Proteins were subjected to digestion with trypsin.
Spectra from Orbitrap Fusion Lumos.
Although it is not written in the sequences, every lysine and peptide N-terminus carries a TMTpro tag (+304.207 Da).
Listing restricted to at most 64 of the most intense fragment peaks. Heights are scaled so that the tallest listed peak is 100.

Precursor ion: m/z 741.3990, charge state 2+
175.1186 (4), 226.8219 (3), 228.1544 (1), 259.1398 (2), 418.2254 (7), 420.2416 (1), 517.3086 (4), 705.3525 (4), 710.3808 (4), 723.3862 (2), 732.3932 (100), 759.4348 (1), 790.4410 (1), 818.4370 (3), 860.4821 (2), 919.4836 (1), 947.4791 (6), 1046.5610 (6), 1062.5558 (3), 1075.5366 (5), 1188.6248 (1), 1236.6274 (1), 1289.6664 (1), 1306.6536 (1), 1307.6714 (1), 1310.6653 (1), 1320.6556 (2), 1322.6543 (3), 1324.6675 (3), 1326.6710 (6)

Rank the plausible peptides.
1) DW(+15.99)TIEQITR - 90%

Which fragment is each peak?
parent-H2O 2+ = 732.3932; b5-H2O = 947.4791; b6-H2O = 1075.5366; b3-H2O = 705.3525; y4 = 517.3086; y1 = 175.1186; b4-H2O = 818.4370; y8 = 1062.5558; y7 = 860.4821; y2-NH3 = 259.1398; b1 = 420.2416; b8-H2O = 1289.6664; b7-H2O = 1188.6248; b8 = 1307.6714; y6 = 759.4348

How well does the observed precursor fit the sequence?
Error in ppm: -0.8 (calculated m/z 741.3996).